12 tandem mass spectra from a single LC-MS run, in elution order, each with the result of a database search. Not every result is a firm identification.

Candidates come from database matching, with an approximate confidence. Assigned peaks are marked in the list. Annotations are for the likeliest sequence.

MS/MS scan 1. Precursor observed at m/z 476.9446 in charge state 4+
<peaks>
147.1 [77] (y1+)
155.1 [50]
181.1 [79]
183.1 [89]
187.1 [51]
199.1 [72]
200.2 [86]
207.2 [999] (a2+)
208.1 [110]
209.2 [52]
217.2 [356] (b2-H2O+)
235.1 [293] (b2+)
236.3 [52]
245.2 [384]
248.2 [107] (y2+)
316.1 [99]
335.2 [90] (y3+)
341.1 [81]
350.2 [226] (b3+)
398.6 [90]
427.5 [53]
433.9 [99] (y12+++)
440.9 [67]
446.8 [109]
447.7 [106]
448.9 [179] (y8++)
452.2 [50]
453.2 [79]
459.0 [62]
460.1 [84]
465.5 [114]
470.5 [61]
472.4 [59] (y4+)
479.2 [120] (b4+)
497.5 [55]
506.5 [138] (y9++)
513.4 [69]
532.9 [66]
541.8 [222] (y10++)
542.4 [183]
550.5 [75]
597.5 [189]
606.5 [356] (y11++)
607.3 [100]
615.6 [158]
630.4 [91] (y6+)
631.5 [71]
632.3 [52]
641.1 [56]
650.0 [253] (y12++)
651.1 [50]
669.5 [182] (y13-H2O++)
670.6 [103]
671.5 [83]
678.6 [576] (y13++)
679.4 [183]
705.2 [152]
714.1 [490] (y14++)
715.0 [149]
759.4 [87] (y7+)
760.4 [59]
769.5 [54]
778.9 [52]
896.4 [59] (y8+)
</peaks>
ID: M(+31.99)ADEAGSEADHEGTHSTK
Confidence: 0.85
Formula: C73H113N23O35S
Mass error: +0.1 ppm
Measured neutral mass: 1903.749 Da
Order not fixed by the main ion series: M1-A2, G13-T14

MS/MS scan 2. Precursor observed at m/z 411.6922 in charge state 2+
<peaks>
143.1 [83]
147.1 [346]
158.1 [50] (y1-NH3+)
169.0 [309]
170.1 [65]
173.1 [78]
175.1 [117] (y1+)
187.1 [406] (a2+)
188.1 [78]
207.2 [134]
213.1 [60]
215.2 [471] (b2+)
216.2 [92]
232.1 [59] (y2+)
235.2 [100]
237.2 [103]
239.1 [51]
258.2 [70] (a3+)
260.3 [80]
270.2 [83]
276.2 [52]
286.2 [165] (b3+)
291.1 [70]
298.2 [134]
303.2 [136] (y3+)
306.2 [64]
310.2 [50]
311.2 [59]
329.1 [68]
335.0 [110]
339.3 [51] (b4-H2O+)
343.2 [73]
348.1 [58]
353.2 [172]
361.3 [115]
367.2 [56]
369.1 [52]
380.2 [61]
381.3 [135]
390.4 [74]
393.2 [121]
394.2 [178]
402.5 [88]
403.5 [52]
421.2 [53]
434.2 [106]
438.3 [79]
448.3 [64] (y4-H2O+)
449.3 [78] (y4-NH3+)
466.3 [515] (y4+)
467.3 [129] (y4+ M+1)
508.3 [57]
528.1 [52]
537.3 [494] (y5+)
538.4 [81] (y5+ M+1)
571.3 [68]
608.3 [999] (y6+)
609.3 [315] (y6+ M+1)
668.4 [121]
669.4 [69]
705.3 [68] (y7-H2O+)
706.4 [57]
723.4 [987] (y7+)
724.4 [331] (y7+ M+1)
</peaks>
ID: VDAAM(+31.99)AGR
Confidence: 0.90
Formula: C31H55N11O13S
Mass error: -0.4 ppm
Measured neutral mass: 821.370 Da
Order not fixed by the main ion series: none

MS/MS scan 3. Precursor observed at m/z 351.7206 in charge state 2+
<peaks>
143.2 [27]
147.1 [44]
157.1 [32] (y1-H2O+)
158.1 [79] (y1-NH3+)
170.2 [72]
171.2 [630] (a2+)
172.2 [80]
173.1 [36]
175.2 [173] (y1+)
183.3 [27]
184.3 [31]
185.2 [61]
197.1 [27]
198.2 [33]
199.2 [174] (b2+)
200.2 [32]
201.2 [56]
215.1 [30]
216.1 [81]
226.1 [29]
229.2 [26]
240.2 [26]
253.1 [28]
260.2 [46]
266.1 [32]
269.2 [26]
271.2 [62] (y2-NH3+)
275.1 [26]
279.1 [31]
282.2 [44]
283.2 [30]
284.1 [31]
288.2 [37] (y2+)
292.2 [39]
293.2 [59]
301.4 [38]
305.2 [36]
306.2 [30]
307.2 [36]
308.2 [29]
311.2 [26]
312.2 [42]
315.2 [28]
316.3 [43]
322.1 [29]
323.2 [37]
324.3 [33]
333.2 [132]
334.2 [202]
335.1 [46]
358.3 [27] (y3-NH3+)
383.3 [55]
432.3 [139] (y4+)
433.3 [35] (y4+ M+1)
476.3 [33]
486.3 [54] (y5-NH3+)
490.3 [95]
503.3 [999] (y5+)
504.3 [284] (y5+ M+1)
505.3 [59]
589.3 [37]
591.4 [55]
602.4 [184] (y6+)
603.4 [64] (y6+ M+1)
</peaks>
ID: VVAGSLR isolated at M+1
Confidence: 0.98
Formula: C30H56N10O9
Measured neutral mass: 701.427 Da (M+1 peak)
Order not fixed by the main ion series: G4-S5

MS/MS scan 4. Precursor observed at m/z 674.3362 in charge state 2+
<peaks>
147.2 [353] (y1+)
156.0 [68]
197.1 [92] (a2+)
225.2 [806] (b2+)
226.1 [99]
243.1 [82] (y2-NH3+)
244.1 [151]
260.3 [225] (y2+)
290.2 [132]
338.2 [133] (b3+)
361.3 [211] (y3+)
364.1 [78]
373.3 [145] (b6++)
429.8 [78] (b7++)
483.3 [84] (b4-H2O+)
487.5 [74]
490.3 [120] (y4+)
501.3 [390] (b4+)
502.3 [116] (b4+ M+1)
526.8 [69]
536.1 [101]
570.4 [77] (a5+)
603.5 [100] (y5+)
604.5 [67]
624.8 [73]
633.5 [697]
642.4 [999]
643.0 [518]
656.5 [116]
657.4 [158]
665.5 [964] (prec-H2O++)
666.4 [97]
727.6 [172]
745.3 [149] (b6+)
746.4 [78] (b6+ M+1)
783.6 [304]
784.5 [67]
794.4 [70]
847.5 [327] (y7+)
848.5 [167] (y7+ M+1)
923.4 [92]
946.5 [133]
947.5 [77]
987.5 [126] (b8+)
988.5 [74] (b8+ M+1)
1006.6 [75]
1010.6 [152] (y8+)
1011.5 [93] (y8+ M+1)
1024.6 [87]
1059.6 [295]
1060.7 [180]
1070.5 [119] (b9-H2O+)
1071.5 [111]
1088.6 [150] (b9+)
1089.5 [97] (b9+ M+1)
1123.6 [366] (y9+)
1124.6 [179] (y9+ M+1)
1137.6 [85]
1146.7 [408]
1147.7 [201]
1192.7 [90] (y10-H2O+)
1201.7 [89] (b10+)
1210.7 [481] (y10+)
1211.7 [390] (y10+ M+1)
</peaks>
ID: HSLM(+31.99)PM(+15.99)LETLK
Confidence: 0.80
Close rivals: HSLM(+31.99)P(+15.99)MLETLK (prob. 0.05)
Too few site-determining ions to place the modification firmly.
Measured neutral mass: 1346.658 Da

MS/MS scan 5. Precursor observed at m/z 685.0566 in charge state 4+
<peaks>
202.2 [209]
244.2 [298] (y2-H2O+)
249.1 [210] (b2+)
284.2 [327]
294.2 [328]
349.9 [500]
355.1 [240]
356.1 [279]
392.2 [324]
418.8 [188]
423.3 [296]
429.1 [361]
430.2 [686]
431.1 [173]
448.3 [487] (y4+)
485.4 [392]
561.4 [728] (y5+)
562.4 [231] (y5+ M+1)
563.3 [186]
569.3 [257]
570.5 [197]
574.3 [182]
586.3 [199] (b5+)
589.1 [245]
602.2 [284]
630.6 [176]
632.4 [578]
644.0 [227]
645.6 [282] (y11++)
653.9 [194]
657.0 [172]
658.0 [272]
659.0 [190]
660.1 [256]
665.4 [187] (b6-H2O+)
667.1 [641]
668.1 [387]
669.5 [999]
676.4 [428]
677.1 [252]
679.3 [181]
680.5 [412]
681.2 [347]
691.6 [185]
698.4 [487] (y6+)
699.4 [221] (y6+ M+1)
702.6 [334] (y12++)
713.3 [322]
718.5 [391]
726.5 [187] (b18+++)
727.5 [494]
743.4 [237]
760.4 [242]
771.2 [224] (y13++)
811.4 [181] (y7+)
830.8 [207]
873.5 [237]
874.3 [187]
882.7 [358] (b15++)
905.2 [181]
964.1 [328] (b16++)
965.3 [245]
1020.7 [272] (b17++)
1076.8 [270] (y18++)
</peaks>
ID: TM(+15.99)EAHPYSTM(+31.99)HNSNNYLHLSVSR
Confidence: 0.75
Measured neutral mass: 2736.197 Da

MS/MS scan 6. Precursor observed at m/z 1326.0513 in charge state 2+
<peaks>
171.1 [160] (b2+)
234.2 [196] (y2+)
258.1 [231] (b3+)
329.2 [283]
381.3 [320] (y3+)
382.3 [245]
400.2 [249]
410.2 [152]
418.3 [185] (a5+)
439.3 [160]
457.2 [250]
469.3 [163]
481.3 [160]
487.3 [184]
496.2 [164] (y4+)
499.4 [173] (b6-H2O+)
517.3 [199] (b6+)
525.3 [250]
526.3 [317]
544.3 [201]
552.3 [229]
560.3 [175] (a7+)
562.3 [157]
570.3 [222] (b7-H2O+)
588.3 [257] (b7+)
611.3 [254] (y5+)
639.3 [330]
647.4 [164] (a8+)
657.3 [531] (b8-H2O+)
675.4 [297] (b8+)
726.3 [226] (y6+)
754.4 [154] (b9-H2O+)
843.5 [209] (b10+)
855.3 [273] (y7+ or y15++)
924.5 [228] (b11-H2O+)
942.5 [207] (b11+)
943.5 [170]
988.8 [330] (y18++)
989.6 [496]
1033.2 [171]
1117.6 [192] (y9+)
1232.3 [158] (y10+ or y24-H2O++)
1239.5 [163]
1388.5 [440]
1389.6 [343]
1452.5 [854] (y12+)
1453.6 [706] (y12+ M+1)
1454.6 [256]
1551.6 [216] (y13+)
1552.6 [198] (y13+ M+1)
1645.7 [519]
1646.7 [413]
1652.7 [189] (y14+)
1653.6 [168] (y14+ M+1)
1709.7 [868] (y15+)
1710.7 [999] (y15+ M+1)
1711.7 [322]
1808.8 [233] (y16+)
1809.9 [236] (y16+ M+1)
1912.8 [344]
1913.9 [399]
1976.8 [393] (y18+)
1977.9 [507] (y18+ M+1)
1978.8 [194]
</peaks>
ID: GISTSAASPAVGTVGM(+31.99)DM(+15.99)DEDDDFSK
Confidence: 0.85
Formula: C106H167N27O48S2
Mass error: -0.7 ppm
Measured neutral mass: 2650.088 Da
Order not fixed by the main ion series: G1-I2, T4-A6, P9-A10, G15-D17, M18-E20, S25-K26

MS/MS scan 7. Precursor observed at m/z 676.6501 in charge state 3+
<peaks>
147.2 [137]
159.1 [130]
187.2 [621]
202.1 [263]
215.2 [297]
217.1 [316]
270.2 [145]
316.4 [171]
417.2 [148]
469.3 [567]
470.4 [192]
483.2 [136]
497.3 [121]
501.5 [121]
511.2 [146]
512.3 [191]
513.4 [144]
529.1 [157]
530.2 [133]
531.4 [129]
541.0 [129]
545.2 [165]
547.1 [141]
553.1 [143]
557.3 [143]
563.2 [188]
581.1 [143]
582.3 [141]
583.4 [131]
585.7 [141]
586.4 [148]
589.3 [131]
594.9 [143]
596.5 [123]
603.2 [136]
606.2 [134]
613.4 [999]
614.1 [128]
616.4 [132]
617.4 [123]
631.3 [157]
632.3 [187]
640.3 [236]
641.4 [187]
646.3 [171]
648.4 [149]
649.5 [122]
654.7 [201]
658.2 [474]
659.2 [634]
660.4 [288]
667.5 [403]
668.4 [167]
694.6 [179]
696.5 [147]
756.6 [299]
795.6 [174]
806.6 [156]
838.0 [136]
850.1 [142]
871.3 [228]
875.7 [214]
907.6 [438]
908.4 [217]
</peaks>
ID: no peptide assigned
Measured neutral mass: 2026.928 Da

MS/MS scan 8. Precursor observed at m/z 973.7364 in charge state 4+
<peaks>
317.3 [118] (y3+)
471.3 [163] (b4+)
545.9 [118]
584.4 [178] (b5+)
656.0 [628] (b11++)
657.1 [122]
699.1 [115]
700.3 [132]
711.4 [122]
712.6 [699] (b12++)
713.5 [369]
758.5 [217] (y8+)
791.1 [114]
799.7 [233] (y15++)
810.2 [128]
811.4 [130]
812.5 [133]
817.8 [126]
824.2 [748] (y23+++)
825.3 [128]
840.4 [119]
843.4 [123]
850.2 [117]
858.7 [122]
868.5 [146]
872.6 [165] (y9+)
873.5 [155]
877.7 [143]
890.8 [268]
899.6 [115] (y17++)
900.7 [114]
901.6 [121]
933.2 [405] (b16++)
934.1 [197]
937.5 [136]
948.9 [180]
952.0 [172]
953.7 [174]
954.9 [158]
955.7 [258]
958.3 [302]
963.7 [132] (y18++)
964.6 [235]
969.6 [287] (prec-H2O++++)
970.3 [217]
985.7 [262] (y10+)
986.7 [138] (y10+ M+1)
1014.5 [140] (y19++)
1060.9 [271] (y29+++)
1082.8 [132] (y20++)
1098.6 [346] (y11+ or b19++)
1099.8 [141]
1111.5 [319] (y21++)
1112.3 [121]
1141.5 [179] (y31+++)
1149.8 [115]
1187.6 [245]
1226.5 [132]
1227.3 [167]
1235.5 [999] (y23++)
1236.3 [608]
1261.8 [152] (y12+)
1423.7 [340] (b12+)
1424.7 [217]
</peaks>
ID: SFVHLEPM[+15.9949]SHELPC[+47.9847]GHTQTVQAHYILNGGTLLGLK
Confidence: 0.30
Measured neutral mass: 3890.916 Da

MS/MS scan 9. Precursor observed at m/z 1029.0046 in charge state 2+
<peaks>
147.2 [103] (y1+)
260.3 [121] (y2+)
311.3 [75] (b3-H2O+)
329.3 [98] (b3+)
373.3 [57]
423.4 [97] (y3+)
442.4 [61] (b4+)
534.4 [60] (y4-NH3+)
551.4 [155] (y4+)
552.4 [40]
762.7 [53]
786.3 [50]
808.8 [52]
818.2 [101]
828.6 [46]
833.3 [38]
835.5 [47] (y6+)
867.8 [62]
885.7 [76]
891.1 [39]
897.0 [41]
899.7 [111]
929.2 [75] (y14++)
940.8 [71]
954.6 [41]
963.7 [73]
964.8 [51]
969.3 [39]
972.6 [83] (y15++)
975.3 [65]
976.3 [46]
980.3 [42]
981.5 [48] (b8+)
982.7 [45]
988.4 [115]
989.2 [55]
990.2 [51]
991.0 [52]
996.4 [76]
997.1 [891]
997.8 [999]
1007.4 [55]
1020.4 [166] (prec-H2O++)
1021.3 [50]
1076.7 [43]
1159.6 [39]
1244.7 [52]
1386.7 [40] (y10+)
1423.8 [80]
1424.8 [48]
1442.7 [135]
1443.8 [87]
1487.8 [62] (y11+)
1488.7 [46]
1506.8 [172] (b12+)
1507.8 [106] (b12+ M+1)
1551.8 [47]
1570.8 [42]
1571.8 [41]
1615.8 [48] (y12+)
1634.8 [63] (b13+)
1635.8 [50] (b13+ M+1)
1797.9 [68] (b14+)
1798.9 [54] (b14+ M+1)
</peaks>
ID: LSQLQTYM(+15.99)IQFDQYIK, carrying a sodium ion in place of a proton (+21.982 Da) at an undetermined site
Confidence: 0.90
Measured neutral mass: 2055.995 Da

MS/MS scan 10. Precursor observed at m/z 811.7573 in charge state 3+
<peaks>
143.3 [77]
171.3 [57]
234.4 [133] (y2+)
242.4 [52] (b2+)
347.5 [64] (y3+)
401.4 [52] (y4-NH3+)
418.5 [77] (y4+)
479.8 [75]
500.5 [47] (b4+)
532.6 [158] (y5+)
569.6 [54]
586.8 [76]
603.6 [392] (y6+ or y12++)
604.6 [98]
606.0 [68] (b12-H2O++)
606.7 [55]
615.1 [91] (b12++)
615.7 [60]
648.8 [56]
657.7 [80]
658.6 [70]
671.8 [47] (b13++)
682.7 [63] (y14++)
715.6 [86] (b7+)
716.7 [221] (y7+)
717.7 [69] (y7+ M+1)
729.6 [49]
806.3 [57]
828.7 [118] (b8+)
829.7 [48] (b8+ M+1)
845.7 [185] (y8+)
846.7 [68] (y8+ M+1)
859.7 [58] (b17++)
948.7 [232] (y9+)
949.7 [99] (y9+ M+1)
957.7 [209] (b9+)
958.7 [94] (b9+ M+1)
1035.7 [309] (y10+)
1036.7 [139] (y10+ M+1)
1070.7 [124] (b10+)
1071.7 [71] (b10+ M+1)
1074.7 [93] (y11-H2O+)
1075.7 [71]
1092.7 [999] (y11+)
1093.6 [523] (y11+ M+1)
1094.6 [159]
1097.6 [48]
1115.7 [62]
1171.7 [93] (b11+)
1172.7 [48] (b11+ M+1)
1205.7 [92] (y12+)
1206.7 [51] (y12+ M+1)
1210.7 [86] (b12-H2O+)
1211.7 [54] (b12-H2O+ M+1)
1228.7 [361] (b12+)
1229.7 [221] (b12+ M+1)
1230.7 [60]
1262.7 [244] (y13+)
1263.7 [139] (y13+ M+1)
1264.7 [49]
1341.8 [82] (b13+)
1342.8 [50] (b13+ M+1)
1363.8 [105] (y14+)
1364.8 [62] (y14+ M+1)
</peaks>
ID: IKEEGTGIELTGIGSCEIANALSK
Confidence: 0.90
Measured neutral mass: 2432.250 Da

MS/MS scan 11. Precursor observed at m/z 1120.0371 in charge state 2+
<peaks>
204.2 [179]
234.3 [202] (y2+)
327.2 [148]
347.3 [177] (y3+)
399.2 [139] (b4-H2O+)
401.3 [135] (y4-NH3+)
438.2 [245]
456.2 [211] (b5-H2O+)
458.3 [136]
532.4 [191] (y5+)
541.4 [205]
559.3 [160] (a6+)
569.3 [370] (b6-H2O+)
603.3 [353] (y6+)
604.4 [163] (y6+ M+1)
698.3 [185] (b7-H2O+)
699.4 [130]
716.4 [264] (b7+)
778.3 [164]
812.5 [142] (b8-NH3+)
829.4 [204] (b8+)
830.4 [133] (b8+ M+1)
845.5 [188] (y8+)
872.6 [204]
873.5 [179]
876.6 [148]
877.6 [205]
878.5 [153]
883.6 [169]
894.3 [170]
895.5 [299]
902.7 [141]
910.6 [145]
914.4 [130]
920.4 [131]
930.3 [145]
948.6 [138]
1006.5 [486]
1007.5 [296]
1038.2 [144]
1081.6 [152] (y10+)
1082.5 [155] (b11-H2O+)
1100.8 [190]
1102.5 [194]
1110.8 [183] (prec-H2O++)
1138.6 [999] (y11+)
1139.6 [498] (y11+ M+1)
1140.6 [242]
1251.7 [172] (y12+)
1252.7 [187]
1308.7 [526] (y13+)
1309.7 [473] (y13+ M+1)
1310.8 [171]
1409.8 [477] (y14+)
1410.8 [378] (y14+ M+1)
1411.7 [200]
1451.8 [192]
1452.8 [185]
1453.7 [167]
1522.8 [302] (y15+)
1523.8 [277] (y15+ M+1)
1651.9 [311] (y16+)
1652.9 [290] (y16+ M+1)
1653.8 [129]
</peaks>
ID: EEGTGIELTGIGSC[+45.9877]EIANALSK isolated at M+1
Confidence: 0.90
Measured neutral mass: 2238.060 Da (M+1 peak)

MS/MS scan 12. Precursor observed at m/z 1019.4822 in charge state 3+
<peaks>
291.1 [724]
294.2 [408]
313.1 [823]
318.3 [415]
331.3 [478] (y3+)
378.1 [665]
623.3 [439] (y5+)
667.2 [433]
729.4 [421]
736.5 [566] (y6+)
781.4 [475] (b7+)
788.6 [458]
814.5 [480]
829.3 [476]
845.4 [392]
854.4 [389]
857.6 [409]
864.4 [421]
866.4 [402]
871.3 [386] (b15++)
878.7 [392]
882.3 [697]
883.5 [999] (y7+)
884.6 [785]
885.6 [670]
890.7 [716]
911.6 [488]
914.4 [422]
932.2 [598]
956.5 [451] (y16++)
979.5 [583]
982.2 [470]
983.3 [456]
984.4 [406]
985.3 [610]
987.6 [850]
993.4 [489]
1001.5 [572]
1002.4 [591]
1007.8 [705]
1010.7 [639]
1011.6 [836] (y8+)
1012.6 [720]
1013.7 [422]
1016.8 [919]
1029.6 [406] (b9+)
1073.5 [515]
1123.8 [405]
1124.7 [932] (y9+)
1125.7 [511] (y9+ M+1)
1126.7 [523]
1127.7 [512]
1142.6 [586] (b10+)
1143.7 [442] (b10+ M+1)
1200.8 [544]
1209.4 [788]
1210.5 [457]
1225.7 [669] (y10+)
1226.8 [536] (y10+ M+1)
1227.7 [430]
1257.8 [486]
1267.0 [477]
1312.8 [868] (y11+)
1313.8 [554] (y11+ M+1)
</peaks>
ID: TKADHVETFLDSM[+15.9949]C[+45.9877]TSTLQFLEYALK isolated at M+3
Confidence: 0.90
Measured neutral mass: 3055.425 Da (M+3 peak)

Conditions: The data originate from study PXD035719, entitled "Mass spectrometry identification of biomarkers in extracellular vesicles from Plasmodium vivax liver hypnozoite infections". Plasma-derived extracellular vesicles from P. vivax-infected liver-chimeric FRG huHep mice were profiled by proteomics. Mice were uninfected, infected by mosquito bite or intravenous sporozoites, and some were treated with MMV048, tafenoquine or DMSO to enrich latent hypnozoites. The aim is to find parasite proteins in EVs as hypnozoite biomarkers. Enzymatic digestion was performed using trypsin. Run on Orbitrap Fusion Lumos, fragmented with HCD. Fragments were measured at unit resolution, so match them within 0.5 m/z.